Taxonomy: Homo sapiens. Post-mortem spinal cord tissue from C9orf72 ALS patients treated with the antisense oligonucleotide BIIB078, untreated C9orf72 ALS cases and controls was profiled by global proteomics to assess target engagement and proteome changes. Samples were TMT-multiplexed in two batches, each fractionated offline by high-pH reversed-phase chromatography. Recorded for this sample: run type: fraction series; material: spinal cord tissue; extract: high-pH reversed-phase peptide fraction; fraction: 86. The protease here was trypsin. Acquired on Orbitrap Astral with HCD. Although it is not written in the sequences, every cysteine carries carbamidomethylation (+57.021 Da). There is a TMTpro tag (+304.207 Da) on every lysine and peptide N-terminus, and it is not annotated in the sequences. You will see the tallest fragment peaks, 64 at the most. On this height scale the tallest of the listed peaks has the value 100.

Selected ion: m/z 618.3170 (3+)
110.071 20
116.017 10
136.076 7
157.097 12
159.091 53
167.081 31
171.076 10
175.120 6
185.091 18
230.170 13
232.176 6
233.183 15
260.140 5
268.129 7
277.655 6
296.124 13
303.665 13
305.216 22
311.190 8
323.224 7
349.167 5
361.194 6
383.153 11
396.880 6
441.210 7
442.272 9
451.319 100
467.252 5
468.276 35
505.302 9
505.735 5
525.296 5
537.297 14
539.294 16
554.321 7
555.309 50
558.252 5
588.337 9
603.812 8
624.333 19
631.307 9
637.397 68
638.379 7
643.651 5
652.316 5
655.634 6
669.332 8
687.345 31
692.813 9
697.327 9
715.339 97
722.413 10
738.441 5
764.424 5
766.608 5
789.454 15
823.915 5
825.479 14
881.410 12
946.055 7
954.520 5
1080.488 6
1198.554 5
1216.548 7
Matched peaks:
* 451.32 = y1 +K
* 637.40 = y2 +W
* 738.44 = y3 +T
* 825.48 = y4 +S
* 954.52 = y5 +E
* 468.28 = b1 +Y
* 555.31 = b2 +S
* 715.34 = b3 +C
* 1216.55 = b8
* 537.30 = b2-18
* 697.33 = b3-18
* 881.41 = b5-18
* 687.35 = a3
* 157.10 = internal-PS-28
* 167.08 = internal-PS-18
* 185.09 = internal-PS
* 136.08 = Y immonium
* 159.09 = W immonium
* 305.22 = whole tag
Putative IDs:
1. YSCPSESTWK (very high, 99%)
Mods: only the fixed ones | Formula: C70[13C]14H127N15[15N]4O25S | Theoretical neutral mass: 1851.9322 Da | Precursor mass error: -1.6 ppm | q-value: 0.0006 | Protein match: Protein MON2 homolog (MON2, Q7Z3U7) | Position in protein: 1451-1460 | Observed mass: 1851.929 Da | Order not shown by the fragments: P4-S5